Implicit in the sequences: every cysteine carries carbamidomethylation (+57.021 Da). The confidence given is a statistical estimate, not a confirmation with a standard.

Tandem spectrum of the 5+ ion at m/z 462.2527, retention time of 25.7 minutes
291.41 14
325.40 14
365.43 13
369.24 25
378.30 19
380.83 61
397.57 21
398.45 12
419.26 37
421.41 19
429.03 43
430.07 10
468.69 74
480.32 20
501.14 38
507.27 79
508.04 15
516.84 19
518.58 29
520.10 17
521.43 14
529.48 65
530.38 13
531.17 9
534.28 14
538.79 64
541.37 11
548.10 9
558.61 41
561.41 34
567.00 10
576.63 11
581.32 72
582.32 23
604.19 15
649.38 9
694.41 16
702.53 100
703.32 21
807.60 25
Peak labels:
702.53,b14^2+
468.69,b14^3+
581.32,y5
538.79,b16^3+
558.61,y11^2+
501.14,b15^3+
518.58,y15^3+
807.60,y7 or b16^2+
582.32,y5 13C
480.32,y4
378.30,b7^2+
694.41,y6
291.41,y5^2+
Proposed sequence: HRGDTTSPSRPPGGPIITVHPK
ID confidence: very strong
Not ruled out: none found
Modified residues: none
Share of listed intensity explained: 46%
Source protein: Epididymis-specific alpha-mannosidase (MAN2B2, Q9Y2E5)
Location: 976-997
Organism: Homo sapiens
Measured neutral mass: 2306.227 Da

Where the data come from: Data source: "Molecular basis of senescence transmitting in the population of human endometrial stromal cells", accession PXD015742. Taxonomy: Homo sapiens. Sample details: strain: endometrial stromal cells from menstrual blood; material: conditioned medium (secretome); treatment: sublethal H2O2 oxidative stress (senescent); time: 7 days after oxidative stress; medium: serum-free DMEM/F12, 16 h conditioning. The enzyme used for digestion was trypsin. Instrument | LTQ Orbitrap Velos. Low-resolution MS/MS; allow 0.5 m/z on fragment masses.